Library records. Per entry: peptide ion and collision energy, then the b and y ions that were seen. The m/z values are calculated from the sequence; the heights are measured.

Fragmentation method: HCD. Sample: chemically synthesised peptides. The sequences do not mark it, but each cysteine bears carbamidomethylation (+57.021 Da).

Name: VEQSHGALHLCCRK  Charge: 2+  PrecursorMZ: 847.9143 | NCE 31
229.118,160 b2
357.177,168 b3
444.209,144 b4
463.245,156 y3
557.784,101 y9²⁺
581.268,287 b5
623.275,445 y4
626.314,490 y10²⁺
638.289,272 b6
669.830,496 y11²⁺
709.326,356 b7
733.859,402 y12²⁺
736.359,399 y5
774.862,256 b13²⁺
798.380,237 y13²⁺
822.410,386 b8
873.418,715 y6
959.469,235 b9
986.502,535 y7
1057.539,241 y8
1072.553,164 b10
1114.561,999 y9
1251.620,311 y10
1338.652,254 y11

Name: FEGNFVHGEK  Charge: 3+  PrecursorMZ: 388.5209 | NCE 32
147.113,417 y1
167.092,17 y3²⁺
235.622,72 y4²⁺
276.155,81 y2
277.118,151 b2
285.156,23 y5²⁺
333.177,747 y3
334.140,15 b3
358.690,108 y6²⁺
415.711,50 y7²⁺
444.222,77 y8²⁺
448.183,59 b4
470.236,999 y4
508.743,9 y9²⁺
569.304,405 y5
595.251,42 b5
716.373,328 y6
830.416,36 y7
887.437,44 y8

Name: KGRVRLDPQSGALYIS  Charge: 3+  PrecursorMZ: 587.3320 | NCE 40
106.050,160 y1
186.124,10 b2
219.134,173 y2
342.225,29 b3
413.256,852 b7²⁺
461.783,12 b8²⁺
525.812,36 b9²⁺
569.328,40 b10²⁺
597.394,12 b5
597.839,234 b11²⁺
633.357,999 b12²⁺
689.899,783 b13²⁺
710.478,16 b6
771.431,313 b14²⁺
825.505,423 b7

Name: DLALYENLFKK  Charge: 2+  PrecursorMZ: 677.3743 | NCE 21
147.113,193 y1
229.118,463 b2
275.208,115 y2
300.155,963 b3
413.239,401 b4
422.276,110 y3
471.258,19 y7²⁺
527.800,387 y8²⁺
535.360,31 y4
563.319,999 y9²⁺
576.303,125 b5
619.861,378 y10²⁺
649.403,193 y5
705.345,94 b6
778.446,372 y6
819.388,56 b7
932.472,125 b8
941.509,985 y7
1054.593,445 y8
1079.541,119 b9
1125.630,284 y9
1207.636,48 b10

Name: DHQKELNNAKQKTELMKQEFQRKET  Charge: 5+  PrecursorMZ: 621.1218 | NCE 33
120.066,222 y1
253.093,999 b2
319.648,28 b5²⁺
376.190,64 b6²⁺
377.203,59 y3
381.152,247 b3
404.719,136 y6²⁺
433.212,44 b7²⁺
442.227,47 y10³⁺
469.241,60 y7²⁺
478.920,130 b12³⁺
479.922,51 y11³⁺
509.247,69 b4
512.602,50 b13³⁺
525.752,40 b9²⁺
533.270,156 y8²⁺
555.617,44 b14³⁺
556.619,38 y13³⁺
589.799,47 b10²⁺
593.311,125 b15³⁺
597.317,383 y9²⁺
599.317,48 y14³⁺
636.991,70 b16³⁺
638.289,99 b5
653.829,107 b11²⁺
661.363,201 y5
662.838,226 y10²⁺
684.702,118 y16³⁺
708.381,113 y17³⁺
717.876,73 b12²⁺
719.380,298 y11²⁺
722.376,65 b18³⁺
746.395,205 y18³⁺
751.373,188 b6
765.390,67 b19³⁺
783.901,280 y12²⁺
784.409,300 y19³⁺
808.431,271 y6
834.425,307 y13²⁺
865.118,59 y21³⁺
898.472,132 y14²⁺
937.474,249 y7
962.501,62 y15²⁺
1065.532,169 y8
1193.627,64 y9

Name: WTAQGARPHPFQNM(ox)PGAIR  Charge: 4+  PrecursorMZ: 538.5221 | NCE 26
175.119,31 y1
257.161,156 y5²⁺
288.134,67 b2
288.203,17 y2
330.679,32 y6²⁺
359.240,43 y3
387.700,6 y7²⁺
416.262,115 y4
417.212,10 b11³⁺
451.729,8 y8²⁺
459.899,40 b12³⁺
487.230,45 b4
497.913,136 b13³⁺
503.254,45 b9²⁺
513.314,999 y5
546.925,95 b14³⁺
573.790,106 y10²⁺
598.306,24 y16³⁺
621.985,215 y17³⁺
625.315,22 b11²⁺
642.319,8 y11²⁺
655.667,250 y18³⁺
659.656,8 b18³⁺
660.350,31 y6
689.344,95 b12²⁺
690.846,10 y12²⁺
746.366,383 b13²⁺
774.393,47 y7
819.883,56 b14²⁺
896.955,10 y16²⁺
902.451,29 y8
1005.501,23 b9

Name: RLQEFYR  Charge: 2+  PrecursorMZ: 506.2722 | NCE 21
175.119,719 y1
398.251,123 b3
485.251,999 y3
527.294,939 b4
674.362,331 b5
837.425,771 b6
855.436,316 y6

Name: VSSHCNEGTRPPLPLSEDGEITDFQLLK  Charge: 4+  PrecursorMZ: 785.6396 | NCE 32
147.113,249 y1
187.108,46 b2
187.144,57 y3²⁺
260.197,164 y2
373.281,159 y3
409.184,32 b11³⁺
411.199,117 b4
501.340,51 y4
564.746,89 b10²⁺
571.229,76 b5
613.273,93 b11²⁺
648.408,190 y5
661.799,55 b12²⁺
704.354,281 y12²⁺
718.341,999 b13²⁺
763.435,247 y6
766.867,51 b14²⁺
814.315,69 b7
823.409,252 b15²⁺
864.483,661 y7
866.925,123 b16²⁺
931.447,62 b17²⁺
977.567,216 y8
988.960,102 b18²⁺
1017.471,141 b19²⁺
1081.992,198 b20²⁺
1128.485,90 b10
1163.618,79 y21²⁺
1163.631,79 y10
1278.658,40 y11
1407.700,69 y12
1435.675,78 b13

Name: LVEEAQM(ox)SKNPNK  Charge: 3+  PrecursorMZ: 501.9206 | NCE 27
147.113,13 y1
213.160,180 b2
261.156,6 y2
342.202,14 b3
344.193,2 y6²⁺
358.208,45 y3
417.711,9 y7²⁺
471.245,3 b4
472.251,23 y4
481.740,18 y8²⁺
517.258,94 y9²⁺
573.777,8 b10²⁺
581.780,117 y10²⁺
600.346,6 y5
646.301,999 y11²⁺
670.341,5 b6
687.378,17 y6
695.835,196 y12²⁺
817.376,4 b7
834.414,15 y7
962.472,4 y8
1033.510,9 y9
1162.552,1 y10